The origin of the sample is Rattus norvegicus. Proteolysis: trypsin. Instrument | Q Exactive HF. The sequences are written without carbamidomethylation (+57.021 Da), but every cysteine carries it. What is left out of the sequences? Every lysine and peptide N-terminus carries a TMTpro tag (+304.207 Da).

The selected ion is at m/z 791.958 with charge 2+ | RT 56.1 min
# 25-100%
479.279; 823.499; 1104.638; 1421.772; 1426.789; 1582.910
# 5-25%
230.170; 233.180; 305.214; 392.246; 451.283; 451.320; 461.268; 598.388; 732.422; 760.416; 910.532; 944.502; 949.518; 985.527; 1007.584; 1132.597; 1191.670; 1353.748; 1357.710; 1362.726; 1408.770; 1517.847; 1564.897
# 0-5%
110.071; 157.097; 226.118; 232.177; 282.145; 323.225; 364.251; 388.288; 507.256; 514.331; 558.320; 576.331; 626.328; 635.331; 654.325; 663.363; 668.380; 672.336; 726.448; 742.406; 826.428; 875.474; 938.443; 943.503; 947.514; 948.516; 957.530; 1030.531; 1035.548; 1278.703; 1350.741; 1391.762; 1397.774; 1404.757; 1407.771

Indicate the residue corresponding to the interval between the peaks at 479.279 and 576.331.
A difference of 97.052 is observed; it matches proline (P), residue mass 97.053.

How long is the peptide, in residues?
Its length is 9 residues.

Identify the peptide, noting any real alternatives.
SSPPSPQFK
Probability correct: 99%

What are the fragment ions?
1582.910 -> precursor; 1104.638 -> y7; 823.499 -> y4; 479.279 -> b2; 760.416 -> b5; 1007.584 -> y6; 392.246 -> b1; 451.320 -> y1; 598.388 -> y2; 1191.670 -> y8; 305.214 -> intact tag; 910.532 -> y5; 451.283 -> a2; 985.527 -> b7; 461.268 -> b2-H2O; 732.422 -> a5; 1132.597 -> b8; 654.325 -> PPSPQF internal; 742.406 -> b5-H2O; 282.145 -> SPP internal; 507.256 -> PPSPQ internal; 364.251 -> a1; 558.320 -> b3-H2O; 726.448 -> y3; 226.118 -> PQ internal; 576.331 -> b3; 957.530 -> a7

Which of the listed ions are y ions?
y1, y2, y3, y4, y5, y6, y7 and y8.

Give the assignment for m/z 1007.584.
m/z 1007.584, ion y6, the last 6 residues (PSPQFK), charge 1+.